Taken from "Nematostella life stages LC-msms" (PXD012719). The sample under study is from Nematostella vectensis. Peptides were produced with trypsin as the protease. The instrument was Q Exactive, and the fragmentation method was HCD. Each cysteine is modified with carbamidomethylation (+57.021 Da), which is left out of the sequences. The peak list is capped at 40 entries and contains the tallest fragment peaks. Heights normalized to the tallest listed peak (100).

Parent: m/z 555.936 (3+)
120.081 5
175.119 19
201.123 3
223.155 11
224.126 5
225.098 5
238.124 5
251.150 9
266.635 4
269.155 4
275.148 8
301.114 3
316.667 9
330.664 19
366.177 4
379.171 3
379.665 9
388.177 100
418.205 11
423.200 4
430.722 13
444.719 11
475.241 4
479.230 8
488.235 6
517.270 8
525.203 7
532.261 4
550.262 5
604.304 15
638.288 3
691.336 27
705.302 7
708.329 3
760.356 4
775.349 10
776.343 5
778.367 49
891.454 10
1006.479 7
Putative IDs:
- HISHGQDLSSSVQDR - 0.99
Mods: none; Intensity explained: 83%; Protein match: Peptidase metallopeptidase domain-containing protein (NEMVEDRAFT_v1g15302, A7SCE7); Position in protein: 76-90; Taxon: Nematostella vectensis; Specificity: one end was not made by the enzyme; Stretches of unproven order: H1-I2, S3-H4, Q13-D14
Annotation:
ion	m/z
y1	175.12
int. IS	201.12
a2	223.16
int. SH	225.10
b4(2+)	238.12
b2	251.15
b5(2+)	266.64
int. GQD	301.11
b6(2+)	330.66
b7-H2O(2+)	379.17
b7-NH3(2+)	379.67
b7(2+)	388.18
y3	418.21
b8(2+)	444.72
b4	475.24
b9-H2O(2+)	479.23
b9(2+)	488.24
y4	517.27
b5	532.26
precursor-NH3(3+)	550.26
y5	604.30
y6	691.34
y13(2+)	708.33
y7-H2O	760.36
b7	775.35
y7	778.37
y8	891.45
y9	1006.48